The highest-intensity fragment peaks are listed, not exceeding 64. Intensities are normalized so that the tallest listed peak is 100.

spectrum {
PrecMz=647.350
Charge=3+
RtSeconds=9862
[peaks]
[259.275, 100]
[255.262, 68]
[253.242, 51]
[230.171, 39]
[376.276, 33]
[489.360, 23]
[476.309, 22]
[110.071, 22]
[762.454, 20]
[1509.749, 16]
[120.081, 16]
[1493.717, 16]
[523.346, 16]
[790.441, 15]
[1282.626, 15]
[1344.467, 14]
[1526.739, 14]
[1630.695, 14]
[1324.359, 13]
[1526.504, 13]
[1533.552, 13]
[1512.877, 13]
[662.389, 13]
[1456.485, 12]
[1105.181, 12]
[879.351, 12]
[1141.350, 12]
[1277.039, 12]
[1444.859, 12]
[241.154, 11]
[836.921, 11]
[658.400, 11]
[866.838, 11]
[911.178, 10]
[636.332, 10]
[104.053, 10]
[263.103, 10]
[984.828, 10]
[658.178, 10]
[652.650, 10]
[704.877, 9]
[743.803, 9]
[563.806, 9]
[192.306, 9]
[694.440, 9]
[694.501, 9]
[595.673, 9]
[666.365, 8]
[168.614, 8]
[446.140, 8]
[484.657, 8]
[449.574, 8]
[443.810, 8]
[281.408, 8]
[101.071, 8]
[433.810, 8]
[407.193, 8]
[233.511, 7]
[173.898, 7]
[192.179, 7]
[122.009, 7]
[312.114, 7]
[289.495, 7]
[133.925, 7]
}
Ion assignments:
376.276: y1
489.360: y2
762.454: y5
476.309: b2
662.389: b3
790.441: b4
101.071: Imm-Q
104.053: Imm-M
120.081: Imm-F
230.171: cleaved tag
Proposed sequence: [+229.1629]-VFWQMQETGDLK[+229.1629] (near certain, 99%)
PTMs: a TMT 6/10/11-plex tag on the N-terminus and a TMT 6/10/11-plex tag on K12
Monoisotopic mass: 1939.0279 Da
Cleavages seen: 6 of 11
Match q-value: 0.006
Protein match: protein-glutamine gamma-glutamyltransferase (AM593_04064, A0A3L5TTZ8)
Location: 468-479
Stretches of unproven order: V1-F2, M5-E7, T8-D10

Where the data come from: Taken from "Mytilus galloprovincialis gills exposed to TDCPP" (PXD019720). In terms of species, the sample is from Mytilus galloprovincialis. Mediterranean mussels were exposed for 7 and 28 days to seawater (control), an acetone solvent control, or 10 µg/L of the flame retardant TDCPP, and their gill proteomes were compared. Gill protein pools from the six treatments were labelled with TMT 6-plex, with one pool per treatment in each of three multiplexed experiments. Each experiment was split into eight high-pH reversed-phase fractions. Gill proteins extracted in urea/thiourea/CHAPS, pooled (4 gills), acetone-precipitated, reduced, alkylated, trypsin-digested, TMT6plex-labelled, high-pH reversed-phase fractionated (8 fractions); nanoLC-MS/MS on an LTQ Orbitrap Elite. Experimental condition: run type: fraction series; material: gills; mixed conditions: control, solvent control (acetone) and TDCPP 10 µg/L at 7 and 28 days; extract: high pH reversed-phase peptide fraction; fraction: fraction 6. The proteins had been digested by trypsin. MS/MS acquired on LTQ Orbitrap Elite.